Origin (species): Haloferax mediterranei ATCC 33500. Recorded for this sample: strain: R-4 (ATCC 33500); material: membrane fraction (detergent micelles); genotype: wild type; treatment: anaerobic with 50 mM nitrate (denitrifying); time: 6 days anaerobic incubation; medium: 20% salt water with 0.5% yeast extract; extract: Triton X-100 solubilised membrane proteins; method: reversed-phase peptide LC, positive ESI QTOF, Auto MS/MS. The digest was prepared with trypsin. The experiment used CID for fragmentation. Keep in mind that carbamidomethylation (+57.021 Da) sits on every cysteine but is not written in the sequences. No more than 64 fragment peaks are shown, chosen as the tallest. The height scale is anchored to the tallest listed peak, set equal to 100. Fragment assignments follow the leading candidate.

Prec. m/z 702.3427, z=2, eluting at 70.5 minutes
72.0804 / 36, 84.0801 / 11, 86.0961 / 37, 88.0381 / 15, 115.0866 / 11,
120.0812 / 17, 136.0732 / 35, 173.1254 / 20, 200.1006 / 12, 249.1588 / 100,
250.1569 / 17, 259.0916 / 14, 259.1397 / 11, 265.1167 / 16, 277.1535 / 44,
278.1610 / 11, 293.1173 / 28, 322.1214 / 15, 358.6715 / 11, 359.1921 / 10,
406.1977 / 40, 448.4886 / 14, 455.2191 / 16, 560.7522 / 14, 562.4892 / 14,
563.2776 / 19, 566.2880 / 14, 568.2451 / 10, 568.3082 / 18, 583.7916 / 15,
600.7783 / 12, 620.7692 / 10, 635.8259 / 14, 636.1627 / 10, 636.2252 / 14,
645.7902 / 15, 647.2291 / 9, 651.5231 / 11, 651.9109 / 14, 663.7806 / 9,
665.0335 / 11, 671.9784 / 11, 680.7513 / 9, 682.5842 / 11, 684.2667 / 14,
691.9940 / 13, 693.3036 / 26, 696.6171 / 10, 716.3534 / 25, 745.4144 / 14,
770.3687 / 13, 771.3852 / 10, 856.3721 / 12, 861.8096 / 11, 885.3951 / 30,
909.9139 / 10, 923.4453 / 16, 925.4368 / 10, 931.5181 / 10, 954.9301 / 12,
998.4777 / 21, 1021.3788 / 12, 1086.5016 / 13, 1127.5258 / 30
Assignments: 455.2191: y4 | 568.3082: y5 | 770.3687: y7 | 885.3951: y8 | 998.4777: y9 | 1127.5258: y10 | 645.7902: y11++ | 277.1535: b2 | 406.1977: b3 | 1086.5016: b9 | 635.8259: b11++ | 259.1397: b2-H2O | 249.1588: a2 | 86.0961: imm(L/I) | 88.0381: imm(D) | 136.0732: imm(Y)
Peptide matches: {"LYELDSDIHLAD": "probable", "LYELDSDLHLAD": "unlikely"}
The sequence fits with Ile and with Leu.
Modified residues: none
Molecular formula: C62H94N14O23
Calculated monoisotopic mass: 1402.6616 Da
Mass error: +6.6 ppm
Intensity explained: 41%
Backbone bonds with an ion: 9 of 11
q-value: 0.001
Observed mass: 1402.671 Da
Cleavage: one end was not made by the enzyme